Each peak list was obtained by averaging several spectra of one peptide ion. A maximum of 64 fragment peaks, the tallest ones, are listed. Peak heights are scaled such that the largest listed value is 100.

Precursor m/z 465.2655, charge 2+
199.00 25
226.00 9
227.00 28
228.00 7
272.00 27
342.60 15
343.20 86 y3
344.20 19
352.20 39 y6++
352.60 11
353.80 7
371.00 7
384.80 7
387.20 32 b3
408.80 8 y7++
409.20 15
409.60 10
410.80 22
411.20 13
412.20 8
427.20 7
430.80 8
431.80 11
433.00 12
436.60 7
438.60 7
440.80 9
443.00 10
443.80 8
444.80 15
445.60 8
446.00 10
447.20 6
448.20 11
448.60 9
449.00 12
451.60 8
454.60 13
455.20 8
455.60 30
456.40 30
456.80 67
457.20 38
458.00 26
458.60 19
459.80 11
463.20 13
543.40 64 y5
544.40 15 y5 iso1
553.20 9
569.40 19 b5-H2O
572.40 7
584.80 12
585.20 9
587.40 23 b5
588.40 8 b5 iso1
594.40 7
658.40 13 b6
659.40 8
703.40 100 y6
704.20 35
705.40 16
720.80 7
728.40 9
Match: ILC[Carbamidomethyl]SIAPR
P(correct): 99%
Molecular formula: C40H72N12O11S | Share of listed intensity explained: 35% | Bonds covered: 5 of 7 | Stretches of unproven order: S4-I5, P7-R8

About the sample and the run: The specimen is from Danio rerio. The data were collected using CID fragmentation. Fragment tolerance: 0.5 m/z.